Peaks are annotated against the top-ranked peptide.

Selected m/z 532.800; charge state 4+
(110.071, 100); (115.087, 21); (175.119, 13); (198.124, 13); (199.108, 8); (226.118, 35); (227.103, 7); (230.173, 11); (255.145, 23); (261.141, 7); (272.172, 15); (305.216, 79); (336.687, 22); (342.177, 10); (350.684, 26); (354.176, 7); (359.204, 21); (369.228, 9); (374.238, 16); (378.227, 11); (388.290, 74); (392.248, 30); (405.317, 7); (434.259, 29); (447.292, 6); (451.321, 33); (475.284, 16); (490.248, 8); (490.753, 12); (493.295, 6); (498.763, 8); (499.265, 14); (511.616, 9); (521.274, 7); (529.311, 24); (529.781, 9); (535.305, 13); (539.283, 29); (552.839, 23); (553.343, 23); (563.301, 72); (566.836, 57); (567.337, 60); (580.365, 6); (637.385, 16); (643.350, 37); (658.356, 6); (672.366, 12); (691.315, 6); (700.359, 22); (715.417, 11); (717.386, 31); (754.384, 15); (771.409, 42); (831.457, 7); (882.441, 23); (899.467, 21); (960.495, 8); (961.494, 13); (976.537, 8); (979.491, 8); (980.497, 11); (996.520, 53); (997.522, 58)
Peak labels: 110.07 imm H | 175.12 y1 | 198.12 int(PQ-CO) | 226.12 int(PQ) | 255.15 y2-NH3 | 272.17 y2 | 305.22 whole tag | 342.18 y3-NH3 | 350.68 b3++ | 354.18 int(PQQ) | 359.20 y3 | 378.23 b4+++ | 434.26 b1 | 490.25 y9-NH3++ | 498.76 y9++ | 529.31 y5 | 535.31 a2 | 563.30 b2 | 566.84 b4++ | 567.34 b4++ isotope | 643.35 y6 | 672.37 a3 | 700.36 b3 | 754.38 y7-NH3 | 771.41 y7 | 882.44 y8-NH3 | 899.47 y8 | 979.49 y9-NH3 | 996.52 y9 | 997.52 y9 isotope
Potential peptides:
1. [TMTpro]-EEHK[TMTpro]PQQNGISPR - 99%
Modifications: a TMTpro tag on the N-terminus and a TMTpro tag on K4; Formula: C79[13C]14H152N24[15N]4O28; Theoretical neutral mass: 2127.1682 Da; Taxon: Homo sapiens; Neutral mass: 2127.171 Da; Order taken from the database: G9-I10

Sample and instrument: The sample was obtained from Homo sapiens. Sample details: material: cells. Enzyme used for proteolysis: trypsin. Spectra were acquired by HCD fragmentation.